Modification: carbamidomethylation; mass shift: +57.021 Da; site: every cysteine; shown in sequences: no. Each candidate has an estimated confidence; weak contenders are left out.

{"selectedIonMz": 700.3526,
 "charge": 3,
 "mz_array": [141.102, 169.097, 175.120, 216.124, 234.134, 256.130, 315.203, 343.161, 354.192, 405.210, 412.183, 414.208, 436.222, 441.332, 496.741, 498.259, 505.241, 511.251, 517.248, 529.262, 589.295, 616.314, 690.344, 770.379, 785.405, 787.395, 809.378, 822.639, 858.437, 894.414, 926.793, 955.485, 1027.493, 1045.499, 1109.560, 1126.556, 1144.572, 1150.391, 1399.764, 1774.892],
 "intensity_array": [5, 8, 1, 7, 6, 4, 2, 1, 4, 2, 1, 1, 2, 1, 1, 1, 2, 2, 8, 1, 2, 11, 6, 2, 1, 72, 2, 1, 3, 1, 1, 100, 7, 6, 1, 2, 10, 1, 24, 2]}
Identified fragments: y6 at 589.295 | y7 +T at 690.344 | y8 +P at 787.395 | y9 +A at 858.437 | y10 +P at 955.485 | b6 at 616.314 | b9 2+ +PGT at 436.222 | b11 +SS at 1045.499 | b12 +V at 1144.572 | b11-H2O at 1027.493 | b12-H2O at 1126.556 | a3 at 315.203 | AP-CO internal at 141.102 | AP internal at 169.097 | PGT internal at 256.130 | PGTS internal at 343.161 | PGTSSV internal at 529.262
Assignment: VKDMAAPGTSSVPAPTAGNAEK
P(correct): 0.90
Mods: none
Chemical formula: C88H147N25O32S
Intensity explained: 76%
Cleavages seen: 8 of 21
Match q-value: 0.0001
From protein: Probable ATP-dependent RNA helicase DDX46 (Ddx46, Q569Z5)
Residues: 827-848
Protein's organism: Mus musculus
Measured neutral mass: 2098.036 Da
Stretches of unproven order: V1-A6, P7-T9, A17-K22

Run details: Derived from Mus musculus. Experimental condition: material: RNA pull-down eluate from differentiated neuronal cell lysate; extract: desthiobiotinylated RNA affinity purification. Digestion protease: trypsin. What were the spectra measured on? Q Exactive HF. Where isotope peaks gave a fragment's charge, it was converted to its singly charged m/z.